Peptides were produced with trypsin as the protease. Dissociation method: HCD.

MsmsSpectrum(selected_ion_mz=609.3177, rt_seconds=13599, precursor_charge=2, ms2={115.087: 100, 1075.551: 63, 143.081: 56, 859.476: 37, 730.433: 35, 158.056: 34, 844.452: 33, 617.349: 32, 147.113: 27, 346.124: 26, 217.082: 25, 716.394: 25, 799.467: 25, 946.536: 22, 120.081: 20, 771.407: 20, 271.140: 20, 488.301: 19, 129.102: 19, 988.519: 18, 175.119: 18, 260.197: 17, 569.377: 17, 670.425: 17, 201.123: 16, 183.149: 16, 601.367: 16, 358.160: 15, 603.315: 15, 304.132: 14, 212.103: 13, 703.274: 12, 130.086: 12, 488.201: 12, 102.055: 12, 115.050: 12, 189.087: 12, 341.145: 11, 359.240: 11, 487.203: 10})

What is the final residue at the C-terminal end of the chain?
That is lysine (K).

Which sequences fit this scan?
(+43.01)-VSEEIEDIIK (0.99)

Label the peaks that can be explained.
115.087 a1
1075.551 y9
143.081 b1
859.476 y7
730.433 y6
617.349 y5
147.113 y1
346.124 internal SEE
217.082 internal SE
129.102 y1-H2O
988.519 y8
260.197 y2
358.160 internal IED
212.103 b2-H2O
130.086 y1-NH3
488.201 b4
102.055 imm(E)
189.087 internal SE-CO
341.145 b3-H2O
487.203 internal EIED

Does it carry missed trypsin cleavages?
Missed cleavages: none.